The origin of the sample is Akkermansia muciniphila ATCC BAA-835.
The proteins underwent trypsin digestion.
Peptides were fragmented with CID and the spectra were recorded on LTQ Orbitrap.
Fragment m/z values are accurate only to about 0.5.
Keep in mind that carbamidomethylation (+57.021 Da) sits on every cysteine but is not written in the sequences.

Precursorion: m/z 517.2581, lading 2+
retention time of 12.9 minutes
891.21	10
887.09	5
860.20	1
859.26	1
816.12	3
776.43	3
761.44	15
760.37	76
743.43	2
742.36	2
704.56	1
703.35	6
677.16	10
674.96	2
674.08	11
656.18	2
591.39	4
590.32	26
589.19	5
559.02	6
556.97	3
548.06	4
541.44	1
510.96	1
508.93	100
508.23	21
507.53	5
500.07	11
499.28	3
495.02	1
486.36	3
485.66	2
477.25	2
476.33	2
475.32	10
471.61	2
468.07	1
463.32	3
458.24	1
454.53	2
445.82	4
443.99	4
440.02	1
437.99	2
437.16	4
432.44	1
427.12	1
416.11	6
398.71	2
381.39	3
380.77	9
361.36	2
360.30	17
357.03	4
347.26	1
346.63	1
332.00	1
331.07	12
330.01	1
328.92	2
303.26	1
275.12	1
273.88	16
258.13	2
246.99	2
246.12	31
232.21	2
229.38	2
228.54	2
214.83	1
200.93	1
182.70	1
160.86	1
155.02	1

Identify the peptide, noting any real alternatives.
CIGIDDKGR
Chance of being right: 99%

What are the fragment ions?
y2+: 232.21
a2+: 246.12
b2+: 273.88
b3+: 331.07
y3+: 360.30
y3+ isotope: 361.36
y7++: 380.77
a4+: 416.11
y8++: 437.16
y4+: 475.32
y4+ isotope: 476.33
precursor-H2O++: 508.23
y5+: 590.32
y5+ isotope: 591.39
b6+: 674.08
b6+ isotope: 674.96
y6+: 703.35
y7-H2O+: 742.36
y7+: 760.37
y7+ isotope: 761.44

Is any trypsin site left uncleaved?
1 left uncut: after K7.

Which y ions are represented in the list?
y2, y3, y4, y5, y6, y7 and y8.